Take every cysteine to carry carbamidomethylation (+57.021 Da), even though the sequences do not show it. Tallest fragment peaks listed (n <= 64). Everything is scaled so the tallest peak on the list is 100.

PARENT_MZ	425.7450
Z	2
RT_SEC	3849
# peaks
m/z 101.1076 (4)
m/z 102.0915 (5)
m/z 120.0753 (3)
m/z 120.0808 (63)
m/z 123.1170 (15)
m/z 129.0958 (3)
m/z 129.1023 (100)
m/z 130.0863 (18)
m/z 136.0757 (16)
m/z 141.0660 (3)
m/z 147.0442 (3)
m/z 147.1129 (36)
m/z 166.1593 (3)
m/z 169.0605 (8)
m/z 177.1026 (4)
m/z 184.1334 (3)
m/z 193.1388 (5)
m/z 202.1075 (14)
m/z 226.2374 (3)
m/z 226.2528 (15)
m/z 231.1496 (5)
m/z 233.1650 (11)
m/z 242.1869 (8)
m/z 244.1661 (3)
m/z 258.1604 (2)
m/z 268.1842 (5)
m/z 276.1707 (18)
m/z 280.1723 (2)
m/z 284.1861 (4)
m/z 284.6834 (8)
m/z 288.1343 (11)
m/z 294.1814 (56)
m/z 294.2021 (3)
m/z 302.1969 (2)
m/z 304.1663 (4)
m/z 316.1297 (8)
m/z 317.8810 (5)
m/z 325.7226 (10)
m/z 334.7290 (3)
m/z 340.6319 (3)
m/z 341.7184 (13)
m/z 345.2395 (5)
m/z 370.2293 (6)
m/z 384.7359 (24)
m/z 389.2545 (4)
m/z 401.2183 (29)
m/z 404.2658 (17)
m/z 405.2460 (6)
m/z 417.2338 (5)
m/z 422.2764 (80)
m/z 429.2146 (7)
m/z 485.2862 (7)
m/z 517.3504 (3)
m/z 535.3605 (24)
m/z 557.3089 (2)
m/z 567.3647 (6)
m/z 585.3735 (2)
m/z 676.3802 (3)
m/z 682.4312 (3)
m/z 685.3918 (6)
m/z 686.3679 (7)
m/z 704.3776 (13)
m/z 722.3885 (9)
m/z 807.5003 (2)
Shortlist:
#1 [Gln->pyro-Glu]-QGFIKFK [almost certain, 99%]
PTMs: cyclisation to pyroglutamate on the N-terminus | Intensity explained: 72% | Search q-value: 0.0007 | Neutral mass: 849.475 Da | Stretches of unproven order: none
Fragment matches:
| m/z | ion |
|---|---|
| 101.1076 | imm(K) |
| 120.0808 | imm(F) |
| 129.1023 | y1-H2O |
| 130.0863 | y1-NH3 |
| 141.0660 | a2 |
| 147.1129 | y1 |
| 169.0605 | b2 |
| 242.1869 | IK internal |
| 268.1842 | y4^2 |
| 276.1707 | y2-H2O |
| 288.1343 | a3 |
| 294.1814 | y2 |
| 316.1297 | b3 |
| 341.7184 | y5^2 |
| 370.2293 | y6^2 |
| 389.2545 | FIK internal |
| 401.2183 | a4 |
| 404.2658 | y3-H2O |
| 405.2460 | y3-NH3 |
| 417.2338 | prec-NH3^2 |
| 422.2764 | y3 |
| 429.2146 | b4 |
| 517.3504 | y4-H2O |
| 535.3605 | y4 |
| 557.3089 | b5 |
| 676.3802 | a6 |
| 682.4312 | y5 |
| 686.3679 | b6-H2O |
| 704.3776 | b6 |

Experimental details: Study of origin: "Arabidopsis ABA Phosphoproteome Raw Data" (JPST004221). Taxon: Arabidopsis thaliana. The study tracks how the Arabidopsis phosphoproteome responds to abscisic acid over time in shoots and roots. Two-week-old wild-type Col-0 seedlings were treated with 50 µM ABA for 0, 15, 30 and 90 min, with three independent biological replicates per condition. Sample conditions: strain: Col-0; genotype: wild type; material: shoot; treatment: abscisic acid (ABA); dose: 50 µM; time: 90 min; extract: phosphopeptide enrichment (HAMMOC). The proteins were cleaved with trypsin. Instrument = Q Exactive; fragmentation = HCD.